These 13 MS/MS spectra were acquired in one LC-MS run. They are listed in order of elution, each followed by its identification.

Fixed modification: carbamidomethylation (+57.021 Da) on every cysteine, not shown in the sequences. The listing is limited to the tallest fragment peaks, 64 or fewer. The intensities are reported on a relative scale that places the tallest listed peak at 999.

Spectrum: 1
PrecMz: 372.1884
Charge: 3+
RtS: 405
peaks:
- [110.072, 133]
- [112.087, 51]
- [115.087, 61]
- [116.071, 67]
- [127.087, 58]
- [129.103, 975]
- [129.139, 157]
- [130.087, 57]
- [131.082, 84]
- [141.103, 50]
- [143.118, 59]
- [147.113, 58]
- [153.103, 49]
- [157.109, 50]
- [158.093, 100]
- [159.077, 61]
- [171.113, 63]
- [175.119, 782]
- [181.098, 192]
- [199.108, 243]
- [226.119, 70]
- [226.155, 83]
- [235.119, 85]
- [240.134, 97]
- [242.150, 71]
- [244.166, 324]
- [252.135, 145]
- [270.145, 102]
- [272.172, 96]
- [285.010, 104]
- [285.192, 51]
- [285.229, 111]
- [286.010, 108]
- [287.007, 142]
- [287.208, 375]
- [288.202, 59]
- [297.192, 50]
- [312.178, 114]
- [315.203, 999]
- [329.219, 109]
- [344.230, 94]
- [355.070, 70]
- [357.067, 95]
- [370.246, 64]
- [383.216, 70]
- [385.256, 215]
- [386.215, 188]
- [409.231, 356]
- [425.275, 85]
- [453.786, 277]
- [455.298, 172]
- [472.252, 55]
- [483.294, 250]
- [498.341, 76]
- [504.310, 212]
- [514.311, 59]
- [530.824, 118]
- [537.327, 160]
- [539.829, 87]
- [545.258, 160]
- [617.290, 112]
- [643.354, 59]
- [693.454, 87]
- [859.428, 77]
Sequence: TGPSEEKPNR
Confidence in the match: very likely, 90%
Matched peaks:
- 112.09: R-NH3 immonium
- 131.08: a(2)
- 157.11: y(1)-H2O
- 158.09: y(1)-NH3
- 159.08: b(2)
- 175.12: y(1)
- 386.22: y(3)
- 514.31: y(4)
- 643.35: y(5)
- 859.43: y(7)

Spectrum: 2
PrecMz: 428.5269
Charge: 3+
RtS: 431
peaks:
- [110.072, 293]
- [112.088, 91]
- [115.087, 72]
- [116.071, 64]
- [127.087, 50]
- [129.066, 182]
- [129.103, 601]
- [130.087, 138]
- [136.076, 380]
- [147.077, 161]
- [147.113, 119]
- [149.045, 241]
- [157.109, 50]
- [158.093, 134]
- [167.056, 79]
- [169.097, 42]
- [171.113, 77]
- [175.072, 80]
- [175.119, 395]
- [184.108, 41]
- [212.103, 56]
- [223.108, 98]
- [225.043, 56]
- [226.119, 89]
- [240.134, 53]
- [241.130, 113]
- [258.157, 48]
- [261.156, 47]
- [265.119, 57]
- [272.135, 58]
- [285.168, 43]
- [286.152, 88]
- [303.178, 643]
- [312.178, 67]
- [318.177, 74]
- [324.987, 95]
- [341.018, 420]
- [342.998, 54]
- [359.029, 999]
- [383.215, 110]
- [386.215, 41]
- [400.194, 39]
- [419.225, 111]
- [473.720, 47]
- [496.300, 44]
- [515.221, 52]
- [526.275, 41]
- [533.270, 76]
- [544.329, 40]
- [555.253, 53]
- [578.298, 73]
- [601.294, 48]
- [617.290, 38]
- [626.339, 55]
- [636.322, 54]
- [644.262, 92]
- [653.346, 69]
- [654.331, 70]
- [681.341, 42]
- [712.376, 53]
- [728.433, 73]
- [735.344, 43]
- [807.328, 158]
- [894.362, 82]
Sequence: SSYEQDRDQR
Confidence in the match: very likely, 90%
Matched peaks:
- 112.09: R-NH3 immonium
- 136.08: Y immonium
- 147.08: a(2)
- 157.11: y(1)-H2O
- 158.09: y(1)-NH3
- 175.07: b(2)
- 175.12: y(1)
- 285.17: y(2)-H2O
- 286.15: y(2)-NH3
- 303.18: y(2)
- 400.19: y(3)-H2O
- 473.72: y(7)++
- 515.22: int(QDRD)
- 555.25: y(8)++

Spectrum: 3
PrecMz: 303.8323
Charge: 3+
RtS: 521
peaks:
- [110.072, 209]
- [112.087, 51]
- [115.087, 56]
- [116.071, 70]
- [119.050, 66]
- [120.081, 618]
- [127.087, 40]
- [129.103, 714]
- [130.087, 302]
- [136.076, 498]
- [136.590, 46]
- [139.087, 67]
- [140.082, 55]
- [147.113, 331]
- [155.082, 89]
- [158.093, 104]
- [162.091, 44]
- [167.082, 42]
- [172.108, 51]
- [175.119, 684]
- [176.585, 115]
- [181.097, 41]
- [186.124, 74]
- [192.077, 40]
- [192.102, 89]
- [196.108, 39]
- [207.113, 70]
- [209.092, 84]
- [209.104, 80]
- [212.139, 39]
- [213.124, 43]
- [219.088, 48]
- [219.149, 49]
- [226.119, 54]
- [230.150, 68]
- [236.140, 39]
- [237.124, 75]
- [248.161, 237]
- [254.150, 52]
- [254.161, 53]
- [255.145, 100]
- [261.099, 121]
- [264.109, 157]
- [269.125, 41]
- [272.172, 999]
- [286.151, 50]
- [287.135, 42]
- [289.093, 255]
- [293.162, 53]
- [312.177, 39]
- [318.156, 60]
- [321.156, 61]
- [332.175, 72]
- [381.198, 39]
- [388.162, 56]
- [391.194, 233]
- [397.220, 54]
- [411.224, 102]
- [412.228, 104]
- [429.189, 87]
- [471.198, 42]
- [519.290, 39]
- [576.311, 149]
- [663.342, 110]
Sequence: VFSGKSER
Confidence in the match: near certain, 99%
Matched peaks:
- 112.09: R-NH3 immonium
- 120.08: F immonium
- 158.09: y(1)-NH3
- 175.12: y(1)
- 219.15: a(2)
- 286.15: y(2)-H2O
- 287.14: y(2)-NH3
- 332.18: y(6)++
- 391.19: b(4)
- 519.29: b(5)
- 576.31: y(5)
- 663.34: y(6)

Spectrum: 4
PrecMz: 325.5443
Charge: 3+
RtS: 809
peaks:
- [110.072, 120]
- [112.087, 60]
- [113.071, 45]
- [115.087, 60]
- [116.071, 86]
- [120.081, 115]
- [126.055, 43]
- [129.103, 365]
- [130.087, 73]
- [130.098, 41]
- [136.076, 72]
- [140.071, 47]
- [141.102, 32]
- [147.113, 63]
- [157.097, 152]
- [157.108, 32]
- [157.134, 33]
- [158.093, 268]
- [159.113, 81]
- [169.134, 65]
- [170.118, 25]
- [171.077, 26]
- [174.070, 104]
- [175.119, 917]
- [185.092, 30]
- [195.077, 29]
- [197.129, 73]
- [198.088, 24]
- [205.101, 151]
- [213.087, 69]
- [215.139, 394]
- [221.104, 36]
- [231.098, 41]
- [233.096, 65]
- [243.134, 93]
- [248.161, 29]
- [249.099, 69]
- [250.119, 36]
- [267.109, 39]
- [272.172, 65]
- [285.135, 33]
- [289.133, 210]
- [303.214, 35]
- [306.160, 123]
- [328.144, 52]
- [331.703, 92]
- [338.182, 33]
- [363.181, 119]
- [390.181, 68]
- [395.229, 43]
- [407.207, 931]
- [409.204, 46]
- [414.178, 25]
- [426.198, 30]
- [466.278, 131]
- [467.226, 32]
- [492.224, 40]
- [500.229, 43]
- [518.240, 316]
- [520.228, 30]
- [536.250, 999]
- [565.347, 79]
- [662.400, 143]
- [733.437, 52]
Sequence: IKAPVYKR
Confidence in the match: near certain, 98%
Matched peaks:
- 112.09: R-NH3 immonium
- 136.08: Y immonium
- 157.11: y(1)-H2O
- 158.09: y(1)-NH3
- 175.12: y(1)
- 197.13: b(4)-NH3++
- 303.21: y(2)
- 331.70: y(5)++
- 466.28: y(3)
- 565.35: y(4)
- 662.40: y(5)
- 733.44: y(6)

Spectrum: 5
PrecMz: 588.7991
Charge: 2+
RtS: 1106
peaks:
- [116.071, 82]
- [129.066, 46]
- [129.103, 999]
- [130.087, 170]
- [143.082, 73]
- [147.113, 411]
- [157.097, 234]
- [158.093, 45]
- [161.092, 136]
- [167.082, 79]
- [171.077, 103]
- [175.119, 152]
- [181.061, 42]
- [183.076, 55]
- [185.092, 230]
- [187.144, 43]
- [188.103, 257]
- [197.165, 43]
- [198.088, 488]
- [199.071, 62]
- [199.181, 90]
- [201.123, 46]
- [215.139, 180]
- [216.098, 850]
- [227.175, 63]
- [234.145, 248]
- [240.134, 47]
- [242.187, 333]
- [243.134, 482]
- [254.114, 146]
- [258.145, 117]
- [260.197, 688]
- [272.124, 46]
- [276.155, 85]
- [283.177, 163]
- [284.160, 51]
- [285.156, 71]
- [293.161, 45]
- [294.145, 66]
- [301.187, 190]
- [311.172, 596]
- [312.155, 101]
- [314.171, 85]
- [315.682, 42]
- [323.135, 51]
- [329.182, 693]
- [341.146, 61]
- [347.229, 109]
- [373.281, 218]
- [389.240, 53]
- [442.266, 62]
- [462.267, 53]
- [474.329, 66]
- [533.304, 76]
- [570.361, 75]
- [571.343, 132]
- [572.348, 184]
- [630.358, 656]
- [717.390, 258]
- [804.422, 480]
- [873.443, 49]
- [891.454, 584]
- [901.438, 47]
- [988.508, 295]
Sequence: TSPSSSPASLSR
Confidence in the match: near certain, 99%
Matched peaks:
- 158.09: y(1)-NH3
- 161.09: a(2)
- 171.08: b(2)-H2O
- 175.12: y(1)
- 254.11: int(SPS-H2O)
- 258.15: a(3)
- 272.12: int(SPS)
- 315.68: y(6)++
- 462.27: y(4)
- 533.30: y(5)
- 630.36: y(6)
- 717.39: y(7)
- 804.42: y(8)
- 873.44: y(9)-H2O
- 891.45: y(9)
- 988.51: y(10)

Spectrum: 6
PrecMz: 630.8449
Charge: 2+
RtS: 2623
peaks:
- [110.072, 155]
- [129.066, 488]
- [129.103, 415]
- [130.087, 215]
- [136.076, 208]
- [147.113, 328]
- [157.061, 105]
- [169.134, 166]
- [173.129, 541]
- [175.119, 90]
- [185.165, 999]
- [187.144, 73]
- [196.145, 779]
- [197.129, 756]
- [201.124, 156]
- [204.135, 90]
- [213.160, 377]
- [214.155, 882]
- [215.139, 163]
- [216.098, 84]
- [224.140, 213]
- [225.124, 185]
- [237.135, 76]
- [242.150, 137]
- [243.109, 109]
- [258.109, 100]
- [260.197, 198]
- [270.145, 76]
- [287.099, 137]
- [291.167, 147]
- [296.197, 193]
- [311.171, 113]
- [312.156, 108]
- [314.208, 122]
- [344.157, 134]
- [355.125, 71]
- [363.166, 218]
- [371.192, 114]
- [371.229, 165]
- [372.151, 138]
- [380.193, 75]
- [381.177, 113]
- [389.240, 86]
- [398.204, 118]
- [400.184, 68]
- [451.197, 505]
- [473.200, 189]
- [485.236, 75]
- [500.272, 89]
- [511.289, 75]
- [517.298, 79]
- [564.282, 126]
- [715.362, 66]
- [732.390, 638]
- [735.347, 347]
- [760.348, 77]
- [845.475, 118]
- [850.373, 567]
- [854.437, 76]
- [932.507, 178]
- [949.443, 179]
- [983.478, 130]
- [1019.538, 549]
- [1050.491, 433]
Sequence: QISSITNQELK
Confidence in the match: near certain, 99%
Matched peaks:
- 129.10: y(1)-H2O
- 130.09: y(1)-NH3
- 147.11: y(1)
- 214.16: a(2)
- 224.14: b(2)-H2O
- 225.12: b(2)-NH3
- 242.15: b(2)
- 260.20: y(2)
- 311.17: b(3)-H2O
- 312.16: b(3)-NH3
- 344.16: int(TNQ)
- 371.19: int(QEL)
- 371.23: y(3)-H2O
- 372.15: int(NQE)
- 389.24: y(3)
- 398.20: b(4)-H2O
- 473.20: int(TNQE)
- 485.24: int(NQEL)
- 500.27: y(4)-NH3
- 511.29: b(5)-H2O
- 517.30: y(4)
- 715.36: y(6)-NH3
- 732.39: y(6)
- 845.48: y(7)
- 854.44: b(8)-H2O
- 932.51: y(8)
- 983.48: b(9)-H2O
- 1019.54: y(9)
Probable second peptide in the scan: VITVDGNICSGK, charge 2, m/z 631.83; its peaks: y(2) 204.14, b(2) 213.16, y(3) 291.17, b(3) 314.21, y(4) 451.20, y(5) 564.28, y(7) 735.35, y(8) 850.37, y(9) 949.44, y(10) 1050.49

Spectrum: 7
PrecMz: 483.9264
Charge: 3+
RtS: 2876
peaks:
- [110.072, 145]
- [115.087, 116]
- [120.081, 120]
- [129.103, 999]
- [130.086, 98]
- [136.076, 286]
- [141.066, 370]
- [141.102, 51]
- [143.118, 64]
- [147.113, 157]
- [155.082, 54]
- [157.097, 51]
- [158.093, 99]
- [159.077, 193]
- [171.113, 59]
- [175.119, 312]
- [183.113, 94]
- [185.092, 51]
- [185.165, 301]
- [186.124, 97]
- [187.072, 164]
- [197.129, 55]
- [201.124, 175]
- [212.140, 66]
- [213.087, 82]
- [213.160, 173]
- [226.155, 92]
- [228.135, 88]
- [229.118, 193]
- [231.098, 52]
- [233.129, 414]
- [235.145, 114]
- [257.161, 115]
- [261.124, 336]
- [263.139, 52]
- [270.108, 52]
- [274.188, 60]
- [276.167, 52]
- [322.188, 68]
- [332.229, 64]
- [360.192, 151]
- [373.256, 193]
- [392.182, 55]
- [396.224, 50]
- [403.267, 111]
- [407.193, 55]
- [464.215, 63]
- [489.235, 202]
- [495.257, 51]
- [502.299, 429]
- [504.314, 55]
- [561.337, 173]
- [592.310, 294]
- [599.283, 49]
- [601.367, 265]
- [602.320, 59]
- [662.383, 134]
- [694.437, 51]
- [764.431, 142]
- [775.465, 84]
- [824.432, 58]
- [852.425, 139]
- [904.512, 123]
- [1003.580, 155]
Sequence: ADPYVEITGTAGKK
Confidence in the match: near certain, 99%
Matched peaks:
- 129.10: y(1)-H2O
- 130.09: y(1)-NH3
- 136.08: Y immonium
- 147.11: y(1)
- 159.08: a(2)
- 187.07: b(2)
- 257.16: int(AGK)
- 332.23: y(3)
- 360.19: int(PYV)
- 392.18: int(YVE)
- 403.27: y(4)
- 489.24: int(PYVE)
- 502.30: y(10)++
- 504.31: y(5)
- 561.34: y(6)
- 602.32: int(PYVEI)
- 662.38: y(7)
- 775.47: y(8)
- 904.51: y(9)
- 1003.58: y(10)

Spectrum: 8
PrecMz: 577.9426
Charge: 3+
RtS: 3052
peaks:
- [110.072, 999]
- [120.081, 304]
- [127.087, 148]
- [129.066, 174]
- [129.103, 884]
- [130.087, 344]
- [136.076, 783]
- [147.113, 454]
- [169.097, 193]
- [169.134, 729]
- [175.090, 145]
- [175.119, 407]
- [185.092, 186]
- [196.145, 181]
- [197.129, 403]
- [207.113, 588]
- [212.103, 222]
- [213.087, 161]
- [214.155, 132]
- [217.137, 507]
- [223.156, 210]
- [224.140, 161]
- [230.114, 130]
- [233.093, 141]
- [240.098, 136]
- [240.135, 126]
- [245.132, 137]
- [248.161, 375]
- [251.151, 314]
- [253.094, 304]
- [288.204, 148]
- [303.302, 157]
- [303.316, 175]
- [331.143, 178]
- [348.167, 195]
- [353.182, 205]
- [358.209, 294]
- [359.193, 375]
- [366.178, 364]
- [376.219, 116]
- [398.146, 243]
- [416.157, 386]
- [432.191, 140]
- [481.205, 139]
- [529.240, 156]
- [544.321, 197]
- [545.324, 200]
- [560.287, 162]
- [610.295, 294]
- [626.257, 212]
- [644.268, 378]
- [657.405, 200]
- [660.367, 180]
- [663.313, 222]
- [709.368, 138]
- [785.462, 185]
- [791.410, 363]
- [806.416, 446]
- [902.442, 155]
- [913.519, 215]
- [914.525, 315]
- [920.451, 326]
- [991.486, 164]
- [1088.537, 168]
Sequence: YDHLDPAEMERVEK
Confidence in the match: near certain, 99%
Matched peaks:
- 110.07: H immonium
- 129.10: y(1)-H2O
- 130.09: y(1)-NH3
- 136.08: Y immonium
- 147.11: y(1)
- 366.18: int(DHL)
- 398.15: b(3)-H2O
- 416.16: b(3)
- 481.21: int(DHLD)
- 529.24: b(4)
- 626.26: b(5)-H2O
- 644.27: b(5)
- 660.37: y(5)
- 791.41: y(6)
- 902.44: y(7)-H2O
- 920.45: y(7)
- 991.49: y(8)
- 1088.54: y(9)
Probable second peptide in the scan: QLQQLQQLR, charge 2, m/z 577.84; its peaks: y(1) 175.12, y(2) 288.20, y(4) 544.32, y(5) 657.41, y(6) 785.46, y(7) 913.52

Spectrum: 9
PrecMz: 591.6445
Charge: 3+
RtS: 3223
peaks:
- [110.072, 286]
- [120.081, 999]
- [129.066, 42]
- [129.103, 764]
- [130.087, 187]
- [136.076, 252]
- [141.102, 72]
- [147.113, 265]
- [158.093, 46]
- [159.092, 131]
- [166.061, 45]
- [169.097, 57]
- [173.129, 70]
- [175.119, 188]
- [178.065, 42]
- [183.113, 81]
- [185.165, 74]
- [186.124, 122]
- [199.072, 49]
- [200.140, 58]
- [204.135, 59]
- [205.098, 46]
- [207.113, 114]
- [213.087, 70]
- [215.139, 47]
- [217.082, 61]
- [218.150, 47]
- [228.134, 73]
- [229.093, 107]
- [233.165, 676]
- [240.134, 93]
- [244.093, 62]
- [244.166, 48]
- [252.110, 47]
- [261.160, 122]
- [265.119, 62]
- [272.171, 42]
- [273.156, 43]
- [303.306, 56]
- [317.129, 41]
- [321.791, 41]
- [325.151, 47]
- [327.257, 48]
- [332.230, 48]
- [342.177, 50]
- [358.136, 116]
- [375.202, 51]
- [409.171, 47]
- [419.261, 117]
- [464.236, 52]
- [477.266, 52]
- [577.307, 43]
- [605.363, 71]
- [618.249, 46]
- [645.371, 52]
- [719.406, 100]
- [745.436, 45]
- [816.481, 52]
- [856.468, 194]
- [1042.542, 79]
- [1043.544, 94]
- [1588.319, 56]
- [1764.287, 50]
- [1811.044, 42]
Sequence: IFINNEWHNSVSGKK
Confidence in the match: near certain, 98%
Matched peaks:
- 110.07: H immonium
- 120.08: F immonium
- 129.10: y(1)-H2O
- 130.09: y(1)-NH3
- 147.11: y(1)
- 159.09: W immonium
- 186.12: int(GK)
- 200.14: int(IN-CO)
- 228.13: int(IN)
- 229.09: int(NN)
- 233.17: a(2)
- 244.09: int(NE)
- 252.11: int(HN)
- 261.16: b(2)
- 273.16: int(SGK)
- 332.23: y(3)
- 342.18: int(INN)
- 358.14: int(NNE)
- 375.20: int(FIN)
- 419.26: y(4)
- 605.36: y(6)
- 719.41: y(7)
- 856.47: y(8)
- 1042.54: y(9)
- 1043.54: y(9) isotope

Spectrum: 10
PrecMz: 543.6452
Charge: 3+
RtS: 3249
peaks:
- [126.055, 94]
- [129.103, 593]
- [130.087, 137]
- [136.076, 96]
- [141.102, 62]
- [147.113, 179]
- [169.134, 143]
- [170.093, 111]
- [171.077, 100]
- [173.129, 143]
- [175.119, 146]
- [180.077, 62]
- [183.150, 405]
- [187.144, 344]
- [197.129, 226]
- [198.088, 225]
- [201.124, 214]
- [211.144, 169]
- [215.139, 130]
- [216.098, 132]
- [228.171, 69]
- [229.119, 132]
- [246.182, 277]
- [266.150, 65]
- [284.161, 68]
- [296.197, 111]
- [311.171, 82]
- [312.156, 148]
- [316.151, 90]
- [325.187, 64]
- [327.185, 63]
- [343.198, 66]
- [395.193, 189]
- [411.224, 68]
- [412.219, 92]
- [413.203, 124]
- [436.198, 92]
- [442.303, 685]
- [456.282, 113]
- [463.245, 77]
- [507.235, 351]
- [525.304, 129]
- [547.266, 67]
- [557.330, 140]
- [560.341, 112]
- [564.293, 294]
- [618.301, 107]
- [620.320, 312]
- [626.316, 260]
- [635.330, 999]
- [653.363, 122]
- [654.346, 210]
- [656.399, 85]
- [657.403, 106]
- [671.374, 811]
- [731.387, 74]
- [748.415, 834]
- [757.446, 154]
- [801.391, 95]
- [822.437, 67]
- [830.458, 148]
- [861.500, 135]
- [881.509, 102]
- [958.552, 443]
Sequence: KVDLSQPLIATCRK
Confidence in the match: near certain, 99%
Matched peaks:
- 129.10: y(1)-H2O
- 130.09: y(1)-NH3
- 147.11: y(1)
- 173.13: int(LS-CO)
- 198.09: int(SQ-H2O)
- 201.12: int(LS)
- 211.14: b(2)-NH3
- 216.10: int(SQ)
- 228.17: b(2)
- 229.12: int(DL)
- 316.15: int(DLS)
- 325.19: b(3)-H2O
- 327.19: b(6)-H2O++
- 343.20: b(3)
- 456.28: b(4)
- 463.25: y(3)
- 525.30: b(5)-H2O
- 547.27: y(4)-NH3
- 564.29: y(4)
- 618.30: y(5)-NH3
- 635.33: y(5)
- 653.36: b(6)-H2O
- 654.35: b(6)-NH3
- 671.37: b(6)
- 731.39: y(6)-NH3
- 748.42: y(6)
- 861.50: y(7)
- 881.51: b(8)
- 958.55: y(8)

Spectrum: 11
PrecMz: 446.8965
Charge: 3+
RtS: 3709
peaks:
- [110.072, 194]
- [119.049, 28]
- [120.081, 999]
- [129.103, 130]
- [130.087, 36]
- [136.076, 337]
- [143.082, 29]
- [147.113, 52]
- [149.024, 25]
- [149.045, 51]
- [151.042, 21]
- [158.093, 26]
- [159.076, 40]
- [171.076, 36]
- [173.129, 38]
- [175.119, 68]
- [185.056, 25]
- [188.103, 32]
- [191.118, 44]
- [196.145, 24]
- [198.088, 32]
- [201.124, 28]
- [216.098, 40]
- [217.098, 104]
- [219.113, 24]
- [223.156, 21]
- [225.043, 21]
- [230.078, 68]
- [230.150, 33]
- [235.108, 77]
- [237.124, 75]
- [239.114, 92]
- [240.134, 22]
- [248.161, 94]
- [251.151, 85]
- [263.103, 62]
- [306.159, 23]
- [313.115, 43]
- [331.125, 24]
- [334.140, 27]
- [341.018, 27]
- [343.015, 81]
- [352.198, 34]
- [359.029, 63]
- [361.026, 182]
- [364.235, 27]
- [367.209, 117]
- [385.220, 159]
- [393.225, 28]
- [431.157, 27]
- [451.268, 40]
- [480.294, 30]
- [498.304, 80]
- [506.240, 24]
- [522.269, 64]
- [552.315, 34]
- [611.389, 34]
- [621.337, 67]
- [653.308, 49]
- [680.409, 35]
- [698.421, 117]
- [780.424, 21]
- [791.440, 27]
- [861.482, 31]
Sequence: FDNTYSLLHTK
Confidence in the match: near certain, 99%
Matched peaks:
- 110.07: H immonium
- 120.08: F immonium
- 129.10: y(1)-H2O
- 130.09: y(1)-NH3
- 136.08: Y immonium
- 147.11: y(1)
- 173.13: int(SL-CO)
- 188.10: int(NT-CO)
- 198.09: int(NT-H2O)
- 201.12: int(SL)
- 216.10: int(NT)
- 223.16: int(LH-CO)
- 230.08: int(DN)
- 230.15: y(2)-H2O
- 235.11: a(2)
- 239.11: int(HT)
- 248.16: y(2)
- 251.15: int(LH)
- 263.10: b(2)
- 313.12: int(DNT-H2O)
- 331.13: int(DNT)
- 352.20: int(LHT)
- 364.24: int(LLH)
- 367.21: y(3)-H2O
- 385.22: y(3)
- 451.27: int(SLLH)
- 480.29: y(4)-H2O
- 498.30: y(4)
- 611.39: y(5)
- 680.41: y(6)-H2O
- 698.42: y(6)
- 861.48: y(7)

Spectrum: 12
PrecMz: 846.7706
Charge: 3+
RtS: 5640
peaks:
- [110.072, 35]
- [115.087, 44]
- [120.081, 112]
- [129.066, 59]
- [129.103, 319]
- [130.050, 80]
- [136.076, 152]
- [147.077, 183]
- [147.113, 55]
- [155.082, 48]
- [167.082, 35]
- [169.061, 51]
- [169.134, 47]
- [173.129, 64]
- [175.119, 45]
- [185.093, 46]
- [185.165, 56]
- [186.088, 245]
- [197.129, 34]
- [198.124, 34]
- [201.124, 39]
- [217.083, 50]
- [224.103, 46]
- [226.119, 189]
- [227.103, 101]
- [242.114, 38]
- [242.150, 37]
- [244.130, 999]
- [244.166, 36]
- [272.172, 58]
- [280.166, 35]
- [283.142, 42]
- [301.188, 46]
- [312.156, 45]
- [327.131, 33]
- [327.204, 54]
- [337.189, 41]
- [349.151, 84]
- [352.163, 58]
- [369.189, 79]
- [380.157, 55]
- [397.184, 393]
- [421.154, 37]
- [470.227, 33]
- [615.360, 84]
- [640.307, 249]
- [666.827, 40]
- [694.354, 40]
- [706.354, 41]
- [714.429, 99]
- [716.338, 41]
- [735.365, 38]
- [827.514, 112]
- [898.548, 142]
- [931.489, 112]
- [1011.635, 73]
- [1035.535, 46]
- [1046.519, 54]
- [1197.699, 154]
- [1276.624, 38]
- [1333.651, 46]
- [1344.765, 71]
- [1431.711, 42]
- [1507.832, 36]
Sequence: KLGYDTGPVDTQGVLGPSLPQGNPQ
Confidence in the match: very likely, 90%
Matched peaks:
- 129.07: y(1)-H2O
- 130.05: y(1)-NH3
- 136.08: Y immonium
- 147.08: y(1)
- 224.10: int(GPS-H2O)
- 226.12: y(2)-H2O
- 227.10: y(2)-NH3
- 242.11: int(GPS)
- 244.13: y(2)
- 283.14: int(PQG)
- 312.16: int(PVD)
- 327.20: int(GVLG)
- 397.18: y(4)-H2O
- 640.31: y(6)
- 666.83: b(13)++
- 735.37: b(7)
- 931.49: b(9)
- 1046.52: b(10)
- 1431.71: b(14)

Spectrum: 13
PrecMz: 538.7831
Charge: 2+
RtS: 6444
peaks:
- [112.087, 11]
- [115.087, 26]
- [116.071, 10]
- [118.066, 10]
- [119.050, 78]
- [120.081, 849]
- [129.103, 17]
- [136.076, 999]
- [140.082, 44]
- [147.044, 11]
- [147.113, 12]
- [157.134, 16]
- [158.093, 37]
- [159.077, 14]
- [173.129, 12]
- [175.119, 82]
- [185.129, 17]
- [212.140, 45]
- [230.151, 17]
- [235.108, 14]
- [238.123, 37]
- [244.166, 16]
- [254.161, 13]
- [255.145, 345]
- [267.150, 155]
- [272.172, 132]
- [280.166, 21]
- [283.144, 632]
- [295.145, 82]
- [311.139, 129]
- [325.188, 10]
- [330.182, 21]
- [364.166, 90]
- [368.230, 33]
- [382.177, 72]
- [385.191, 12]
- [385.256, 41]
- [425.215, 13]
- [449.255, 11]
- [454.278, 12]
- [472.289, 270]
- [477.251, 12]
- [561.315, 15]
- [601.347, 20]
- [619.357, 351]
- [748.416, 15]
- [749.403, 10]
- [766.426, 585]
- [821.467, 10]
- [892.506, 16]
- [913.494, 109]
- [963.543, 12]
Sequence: YFFFSLPR
Confidence in the match: near certain, 99%
Matched peaks:
- 112.09: R-NH3 immonium
- 120.08: F immonium
- 136.08: Y immonium
- 158.09: y(1)-NH3
- 175.12: y(1)
- 235.11: int(FS)
- 254.16: y(2)-H2O
- 255.15: y(2)-NH3
- 267.15: int(FF-CO)
- 272.17: y(2)
- 283.14: a(2)
- 295.15: int(FF)
- 311.14: b(2)
- 364.17: int(FFS-H2O)
- 368.23: y(3)-NH3
- 382.18: int(FFS)
- 385.26: y(3)
- 454.28: y(4)-H2O
- 472.29: y(4)
- 601.35: y(5)-H2O
- 619.36: y(5)
- 748.42: y(6)-H2O
- 749.40: y(6)-NH3
- 766.43: y(6)
- 913.49: y(7)

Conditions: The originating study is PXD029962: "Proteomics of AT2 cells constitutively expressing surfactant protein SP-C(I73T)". In terms of species, the sample is from Mus musculus. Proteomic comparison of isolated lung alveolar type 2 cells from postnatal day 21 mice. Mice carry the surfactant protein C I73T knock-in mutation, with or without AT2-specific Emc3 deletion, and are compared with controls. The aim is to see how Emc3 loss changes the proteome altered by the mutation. AT2 cells isolated, proteins extracted by MPLEx, reduced, alkylated, trypsin digested, C18 desalted; nanoLC (70 cm C18) on Q Exactive HF-X, data-dependent HCD, label-free. Experimental condition: strain: C57BL/6J; material: isolated lung alveolar type 2 cells; genotype: Sftpc I73T knock-in (I73T/CreERT). The digestion used trypsin. Fragmentation = HCD.